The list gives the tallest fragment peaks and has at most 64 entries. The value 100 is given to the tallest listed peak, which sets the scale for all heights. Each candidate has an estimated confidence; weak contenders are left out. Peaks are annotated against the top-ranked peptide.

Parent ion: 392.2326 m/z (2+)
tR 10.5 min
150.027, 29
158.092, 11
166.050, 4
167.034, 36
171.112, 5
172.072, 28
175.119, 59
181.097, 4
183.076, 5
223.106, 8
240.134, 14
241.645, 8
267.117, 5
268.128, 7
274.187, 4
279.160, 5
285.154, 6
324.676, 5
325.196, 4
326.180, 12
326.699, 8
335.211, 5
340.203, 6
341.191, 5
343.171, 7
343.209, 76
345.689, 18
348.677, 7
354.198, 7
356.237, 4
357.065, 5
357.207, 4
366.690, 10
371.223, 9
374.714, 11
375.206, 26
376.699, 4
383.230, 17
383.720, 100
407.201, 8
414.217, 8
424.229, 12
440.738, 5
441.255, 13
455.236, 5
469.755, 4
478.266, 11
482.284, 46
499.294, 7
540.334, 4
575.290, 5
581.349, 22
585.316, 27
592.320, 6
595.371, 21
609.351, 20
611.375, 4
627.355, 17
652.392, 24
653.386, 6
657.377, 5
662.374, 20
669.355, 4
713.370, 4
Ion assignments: y_1 175.12 | y_3 343.21 | y_6²⁺ 335.21 | b_2 172.07 | b_3 285.15 | b_4 441.26 | b_6 609.35 | y_1-NH3 158.09 | y_3-H2O 325.20 | y_3-NH3 326.18 | y_4-NH3 482.28 | y_4-NH3²⁺ 241.65 | y_5-NH3 595.37 | y_6-NH3 652.39 | y_6-NH3²⁺ 326.70 | b_3-NH3 268.13 | b_4-NH3 424.23 | b_6-NH3 592.32 | a_6 581.35 | prec-H2O²⁺ 383.23 | prec-NH3²⁺ 383.72 | GL internal 171.11
Likeliest peptide: NGLRPAR
Estimated probability: 95%
Mods: none
Molecular formula: C32H58N14O9
Theoretical neutral mass: 782.4511 Da
Share of listed intensity explained: 57%
Bonds covered: 5 of 6
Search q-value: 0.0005
Residues the ladder does not order: P5-A6

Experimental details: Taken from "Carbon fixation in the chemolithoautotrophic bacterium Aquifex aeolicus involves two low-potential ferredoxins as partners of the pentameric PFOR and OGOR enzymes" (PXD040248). Species of origin: Aquifex aeolicus. Conditions of this sample: strain: VF5; material: cells; medium: SME mineral medium with H2/CO2 and thiosulfate; time: late exponential phase; extract: soluble fraction. The digestion used trypsin. Acquired on Q Exactive with HCD.